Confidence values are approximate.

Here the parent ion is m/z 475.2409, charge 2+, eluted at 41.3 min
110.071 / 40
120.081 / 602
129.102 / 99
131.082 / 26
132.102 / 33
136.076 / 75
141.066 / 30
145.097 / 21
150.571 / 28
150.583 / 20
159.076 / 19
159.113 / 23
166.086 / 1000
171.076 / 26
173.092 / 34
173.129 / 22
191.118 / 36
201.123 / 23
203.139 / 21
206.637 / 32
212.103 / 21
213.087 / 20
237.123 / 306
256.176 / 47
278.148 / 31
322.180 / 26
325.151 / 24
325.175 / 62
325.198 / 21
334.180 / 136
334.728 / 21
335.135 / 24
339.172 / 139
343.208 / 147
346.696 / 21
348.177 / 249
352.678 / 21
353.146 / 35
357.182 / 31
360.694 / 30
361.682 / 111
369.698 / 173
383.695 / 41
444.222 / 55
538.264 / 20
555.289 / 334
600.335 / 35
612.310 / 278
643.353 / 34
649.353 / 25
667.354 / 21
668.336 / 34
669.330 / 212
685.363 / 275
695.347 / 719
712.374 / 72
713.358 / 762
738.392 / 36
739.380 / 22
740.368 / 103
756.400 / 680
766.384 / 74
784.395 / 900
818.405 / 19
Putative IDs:
1. RVSPDGTAF | 0.99
Mods: none; Elemental formula: C41H64N12O14; Calculated mass: 948.4665 Da; Precursor mass error: +0.8 ppm; Share of listed intensity explained: 77%; Bond coverage: 6 of 8; Source protein: Guanine nucleotide-binding protein subunit beta-5 (GNB5, O14775); Taxon: Homo sapiens; Precursor neutral mass: 948.467 Da; Order not fixed by the main ion series: R1-V2, P4-D5
Labelled peaks: {"166.086": "y1", "784.395": "b8", "713.358": "b7", "695.347": "b7-H2O", "756.400": "a8", "120.081": "imm. F", "555.289": "b5", "237.123": "y2", "612.310": "b6", "685.363": "a7", "348.177": "b7-H2O++", "343.208": "b3", "766.384": "b8-H2O", "256.176": "b2", "383.695": "b8-H2O++", "173.092": "internal TA", "278.148": "b5++", "357.182": "b7++", "141.066": "internal GT-H2O", "131.082": "internal GT-CO", "325.198": "b3-H2O", "145.097": "internal TA-CO", "538.264": "b5-NH3", "213.087": "internal PD", "159.076": "internal GT"}

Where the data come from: Origin (species): Homo sapiens. The analysis was done without digesting the sample with a protease. How were the spectra acquired? On Orbitrap Fusion Lumos, using HCD.